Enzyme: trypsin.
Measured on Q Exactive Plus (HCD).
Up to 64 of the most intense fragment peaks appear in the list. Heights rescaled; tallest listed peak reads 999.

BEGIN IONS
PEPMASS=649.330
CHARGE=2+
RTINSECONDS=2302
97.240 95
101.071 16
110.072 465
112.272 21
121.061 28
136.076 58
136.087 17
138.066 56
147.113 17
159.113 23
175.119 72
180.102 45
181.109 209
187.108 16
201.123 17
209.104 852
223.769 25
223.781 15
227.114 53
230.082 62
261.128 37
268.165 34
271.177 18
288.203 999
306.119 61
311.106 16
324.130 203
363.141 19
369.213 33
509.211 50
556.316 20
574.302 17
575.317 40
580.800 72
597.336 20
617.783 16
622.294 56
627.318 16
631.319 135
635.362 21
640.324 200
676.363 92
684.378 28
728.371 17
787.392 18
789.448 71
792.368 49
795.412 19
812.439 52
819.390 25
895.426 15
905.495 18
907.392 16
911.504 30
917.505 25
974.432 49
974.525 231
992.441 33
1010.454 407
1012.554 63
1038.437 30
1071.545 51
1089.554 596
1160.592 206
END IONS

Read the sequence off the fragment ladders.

The precursor, m/z 649.330 with charge state 2+, has neutral mass 1296.645 Da.

We read the y series from the C-terminus, starting from water plus a proton (19.018):
y1 175.119: +156.101 = R
y2 288.203: +113.084 = L/I
y? 575.317: +287.114 = a gap, perhaps T + W
y? 676.363: +101.046 = T
y? 789.448: +113.085 = L/I
y? 917.505: +128.057 = Q
y? 974.525: +57.020 = G
y? 1089.554: +115.029 = possibly D
y? 1160.592: +71.038 = A
What is left from the last y ion to MH+: 137.06 = H

b series from the N-terminal end, starting value H+ (1.007):
b2 209.104: +208.097 = a gap, perhaps A + H
b3 324.130: +115.026 = possibly D
b5 509.211: +185.081 = a gap, perhaps A + N, or G + Q
b6 622.294: +113.083 = L/I
b? 895.426: +273.132 = a gap, left open
b? 1010.454: +115.028 = D
From: last b ion; to: whole peptide (MH+ - H2O); difference: 269.19 = a gap, perhaps L/I + R

The complement of y 575.317 lies 172.08 from b 895.426: a gap, perhaps A + T

Sequence with mass gaps: HA[115.026 Da]GQLT[172.08 Da]DLR. L is written for L/I.

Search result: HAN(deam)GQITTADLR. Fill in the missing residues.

Gap 115.026 -> N(deam) (115.027)
Gap 172.08 -> TA (172.085)
The whole peptide comes to 1296.642 Da, against 1296.645 measured.

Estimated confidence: firm, 99%
Explained peaks:
- immonium Q, 101.07
- immonium H, 110.07
- y1, 175.12
- a2, 181.11
- b2, 209.10
- y2-NH3, 271.18
- y2, 288.20
- b3-H2O, 306.12
- b3, 324.13
- b4-H2O, 363.14
- b5, 509.21
- y5, 575.32
- y11^2, 580.80
- b6, 622.29
- precursor-H2O^2, 640.32
- y6, 676.36
- y7, 789.45
- b9, 895.43
- y8, 917.51
- y9, 974.53
- b10-H2O, 992.44
- b10, 1010.45
- y10-H2O, 1071.55
- y10, 1089.55
- y11, 1160.59